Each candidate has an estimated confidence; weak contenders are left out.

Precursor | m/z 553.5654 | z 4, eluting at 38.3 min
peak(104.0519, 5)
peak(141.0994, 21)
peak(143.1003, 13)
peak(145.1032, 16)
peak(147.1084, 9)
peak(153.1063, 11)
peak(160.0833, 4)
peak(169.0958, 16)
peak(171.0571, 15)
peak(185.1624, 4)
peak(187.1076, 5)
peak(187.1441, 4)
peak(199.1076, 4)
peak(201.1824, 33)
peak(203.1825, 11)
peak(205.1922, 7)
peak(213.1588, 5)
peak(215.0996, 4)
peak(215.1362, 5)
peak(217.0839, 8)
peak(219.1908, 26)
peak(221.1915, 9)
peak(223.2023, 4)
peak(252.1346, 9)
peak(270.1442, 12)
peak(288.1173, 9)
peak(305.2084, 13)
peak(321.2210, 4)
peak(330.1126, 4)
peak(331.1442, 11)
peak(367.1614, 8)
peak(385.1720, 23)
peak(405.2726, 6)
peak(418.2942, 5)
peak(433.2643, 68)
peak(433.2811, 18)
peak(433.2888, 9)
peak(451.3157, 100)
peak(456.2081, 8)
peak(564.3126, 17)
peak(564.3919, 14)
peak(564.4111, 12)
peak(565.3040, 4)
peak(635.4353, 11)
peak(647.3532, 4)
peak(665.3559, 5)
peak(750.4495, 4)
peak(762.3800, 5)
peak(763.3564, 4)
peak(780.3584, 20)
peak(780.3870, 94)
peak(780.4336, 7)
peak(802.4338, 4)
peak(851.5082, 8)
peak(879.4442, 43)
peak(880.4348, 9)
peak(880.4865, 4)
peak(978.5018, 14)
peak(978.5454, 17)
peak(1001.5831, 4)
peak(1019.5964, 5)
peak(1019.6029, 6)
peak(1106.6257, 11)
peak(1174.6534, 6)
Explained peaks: {"451.3157": "y(1)", "564.4111": "y(2)", "635.4353": "y(3)", "750.4495": "y(4)", "851.5082": "y(5)", "1019.6029": "y(7)", "433.2643": "b(1)", "564.3126": "b(2)", "665.3559": "b(3)", "780.3870": "b(4)", "879.4442": "b(5)", "978.5018": "b(6)", "1001.5831": "y(7)-H2O", "647.3532": "b(3)-H2O", "762.3800": "b(4)-H2O", "763.3564": "b(4)-NH3", "1174.6534": "b(8)-H2O", "405.2726": "a(1)", "169.0958": "PA internal", "185.1624": "VL-CO internal", "187.1076": "DV-CO internal", "187.1441": "LT-CO internal", "199.1076": "TP internal", "213.1588": "VL internal", "215.0996": "DV internal", "215.1362": "LT internal", "252.1346": "TPA-H2O internal", "270.1442": "TPA internal", "288.1173": "ATD internal", "385.1720": "PATD internal", "456.2081": "PATDA internal", "104.0519": "M immonium", "305.2084": "intact tag"}
Candidate peptides:
1) [+304.2054]-QMTDVVLTPATDALK[+304.2054], 0.99
Modified residues: an iTRAQ 8-plex tag on the N-terminus and an iTRAQ 8-plex tag on K15
Precursor error: -5.3 ppm
Share of listed intensity explained: 61%
Bond coverage: 12 of 14
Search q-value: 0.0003
Protein: Nuclear pore complex protein Nup93 (Nup93, Q8BJ71)
Protein positions: 229-243
Organism: Mus musculus
Measured neutral mass: 2210.232 Da
Stretches of unproven order: L7-T8, P9-A10

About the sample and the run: Derived from Mus musculus. Sample details: material: cultured fibroblast cells; time: 24 h treatment; medium: DMEM with 10% fetal bovine serum; mixed in run: normal NIH-3T3 and Ras-transformed NIH-3T3 cells treated with vehicle (DMSO), geldanamycin, PU-H71 or pochoxime A. The peptides result from digestion with trypsin. Spectra from TripleTOF 5600.